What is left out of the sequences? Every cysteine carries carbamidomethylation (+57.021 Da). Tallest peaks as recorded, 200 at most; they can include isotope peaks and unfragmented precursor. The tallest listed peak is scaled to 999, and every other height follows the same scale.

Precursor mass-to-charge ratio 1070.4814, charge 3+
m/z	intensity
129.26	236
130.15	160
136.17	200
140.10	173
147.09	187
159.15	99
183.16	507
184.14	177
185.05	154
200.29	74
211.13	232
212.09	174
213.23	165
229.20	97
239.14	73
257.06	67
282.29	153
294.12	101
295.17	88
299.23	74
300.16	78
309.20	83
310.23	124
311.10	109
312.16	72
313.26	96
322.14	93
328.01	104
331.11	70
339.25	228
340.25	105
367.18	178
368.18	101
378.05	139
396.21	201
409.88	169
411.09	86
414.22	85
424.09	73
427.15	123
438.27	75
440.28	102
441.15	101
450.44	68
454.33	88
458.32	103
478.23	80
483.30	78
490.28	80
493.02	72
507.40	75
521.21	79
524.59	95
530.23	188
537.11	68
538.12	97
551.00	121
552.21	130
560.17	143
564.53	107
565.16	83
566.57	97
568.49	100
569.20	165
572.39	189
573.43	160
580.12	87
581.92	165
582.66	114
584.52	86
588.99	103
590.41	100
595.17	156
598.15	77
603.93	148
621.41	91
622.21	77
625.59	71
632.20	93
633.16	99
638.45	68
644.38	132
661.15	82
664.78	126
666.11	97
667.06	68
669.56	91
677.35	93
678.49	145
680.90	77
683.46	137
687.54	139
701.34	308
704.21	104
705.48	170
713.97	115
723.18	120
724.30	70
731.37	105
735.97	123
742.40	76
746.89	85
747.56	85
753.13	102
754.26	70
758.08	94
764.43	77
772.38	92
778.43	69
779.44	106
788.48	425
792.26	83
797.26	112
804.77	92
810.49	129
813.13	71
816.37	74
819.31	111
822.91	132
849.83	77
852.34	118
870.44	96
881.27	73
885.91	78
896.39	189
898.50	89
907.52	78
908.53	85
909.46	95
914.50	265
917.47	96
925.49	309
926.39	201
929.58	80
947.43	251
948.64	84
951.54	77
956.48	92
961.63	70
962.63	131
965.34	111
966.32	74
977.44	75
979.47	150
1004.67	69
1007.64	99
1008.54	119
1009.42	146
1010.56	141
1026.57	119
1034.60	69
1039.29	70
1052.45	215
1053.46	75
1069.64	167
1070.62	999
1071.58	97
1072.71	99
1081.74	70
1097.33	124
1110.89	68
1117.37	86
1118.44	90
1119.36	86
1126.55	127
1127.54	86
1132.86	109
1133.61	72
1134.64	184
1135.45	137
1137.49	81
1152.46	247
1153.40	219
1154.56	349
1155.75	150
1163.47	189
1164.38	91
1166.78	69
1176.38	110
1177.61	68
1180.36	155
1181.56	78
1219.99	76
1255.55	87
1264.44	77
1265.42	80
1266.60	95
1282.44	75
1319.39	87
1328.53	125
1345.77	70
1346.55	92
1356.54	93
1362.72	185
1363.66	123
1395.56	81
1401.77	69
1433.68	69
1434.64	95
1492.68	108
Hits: no peptide assigned
Neutral mass: 3208.422 Da

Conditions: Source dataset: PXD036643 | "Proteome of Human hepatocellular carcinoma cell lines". Source organism: Homo sapiens. The sample: run type: fraction series; strain: HCCLM3; material: cultured cells; health: hepatocellular carcinoma; medium: DMEM with 10% fetal bovine serum; extract: whole-cell lysate tryptic peptides, high-pH reversed-phase fractionated; fraction: 4. The peptides come from proteins digested with trypsin. Instrument used: Q Exactive HF. Fragmentation used: HCD. Low-resolution MS/MS; allow 0.5 m/z on fragment masses.